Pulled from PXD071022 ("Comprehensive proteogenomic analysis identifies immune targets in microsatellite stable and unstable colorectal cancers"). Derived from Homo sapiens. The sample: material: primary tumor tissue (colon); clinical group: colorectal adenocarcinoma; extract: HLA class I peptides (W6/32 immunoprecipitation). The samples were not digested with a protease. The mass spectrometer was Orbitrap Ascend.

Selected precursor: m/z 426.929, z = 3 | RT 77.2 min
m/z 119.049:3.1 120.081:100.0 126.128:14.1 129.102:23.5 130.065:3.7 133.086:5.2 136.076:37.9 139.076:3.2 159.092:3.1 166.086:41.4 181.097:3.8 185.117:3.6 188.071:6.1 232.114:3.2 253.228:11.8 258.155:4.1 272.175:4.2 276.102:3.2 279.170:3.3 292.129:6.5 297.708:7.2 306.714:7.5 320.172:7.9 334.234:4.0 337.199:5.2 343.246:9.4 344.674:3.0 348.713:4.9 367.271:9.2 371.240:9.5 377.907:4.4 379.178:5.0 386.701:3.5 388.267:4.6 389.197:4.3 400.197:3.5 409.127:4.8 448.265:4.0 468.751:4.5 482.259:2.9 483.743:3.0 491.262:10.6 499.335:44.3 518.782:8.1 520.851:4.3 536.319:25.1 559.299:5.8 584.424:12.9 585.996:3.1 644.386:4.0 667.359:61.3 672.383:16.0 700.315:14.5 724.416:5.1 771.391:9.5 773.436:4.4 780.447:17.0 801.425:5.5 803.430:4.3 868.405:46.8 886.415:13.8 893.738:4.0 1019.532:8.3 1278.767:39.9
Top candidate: RTLKIMTRLF
Estimated probability: 0.99
PTMs: none
Chemical formula: C58H103N17O13S
Taxon: Homo sapiens
Precursor neutral mass: 1277.765 Da
Peak assignments: 120.081 -> imm(F), 667.359 -> y5, 499.335 -> b4, 166.086 -> y1, 1278.767 -> p, 536.319 -> y4, 780.447 -> y6, 371.240 -> b3, 343.246 -> a3, 306.714 -> b5 2+, 297.708 -> b5-H2O 2+, 389.197 -> internal MTR, 258.155 -> b2, 279.170 -> y2